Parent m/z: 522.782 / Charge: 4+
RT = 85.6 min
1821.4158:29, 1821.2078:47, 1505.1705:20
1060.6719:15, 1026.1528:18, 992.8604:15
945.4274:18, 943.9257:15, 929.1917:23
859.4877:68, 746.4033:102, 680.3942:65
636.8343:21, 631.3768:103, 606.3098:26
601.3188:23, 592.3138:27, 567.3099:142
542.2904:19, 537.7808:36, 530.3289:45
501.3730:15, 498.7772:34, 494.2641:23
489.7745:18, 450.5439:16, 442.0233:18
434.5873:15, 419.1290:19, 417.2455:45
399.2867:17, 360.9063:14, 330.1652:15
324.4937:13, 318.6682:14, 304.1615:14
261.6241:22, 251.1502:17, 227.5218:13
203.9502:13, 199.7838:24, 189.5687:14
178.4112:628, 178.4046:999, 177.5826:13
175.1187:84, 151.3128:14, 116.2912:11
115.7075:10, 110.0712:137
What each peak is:
b(2) 567.3099
H immonium 110.0712
y(5) 631.3768
y(6) 746.4033
y(1) 175.1187
y(7) 859.4877
b(3) 680.3942
y(4) 530.3289
y(3) 417.2455
b(7)-H2O 2+ 537.7808
y(8) 2+ 498.7772
b(8)-H2O 2+ 606.3098
b(6)-H2O 2+ 494.2641
y(9) 2+ 542.2904
y(8)-H2O 2+ 489.7745
int LDT 330.1652
y(2) 304.1615
Call: (tmtpro)-FDLHTSSHLDTLLER
Assignment confidence: 99%
Modified residues: a TMTpro tag on the N-terminus
Formula: C86[13C]7H147N23[15N]2O29
Theoretical neutral mass: 2087.0972 Da
Matched intensity: 31%
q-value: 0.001
Source protein: Serine/threonine-protein phosphatase 6 regulatory subunit 1 (PPP6R1, Q9UPN7)
Residues: 5-19
Organism: Homo sapiens

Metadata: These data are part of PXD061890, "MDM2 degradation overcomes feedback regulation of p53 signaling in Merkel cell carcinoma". The sample was obtained from Homo sapiens. Protein cleavage by trypsin. Instrument: Orbitrap Fusion Lumos, HCD.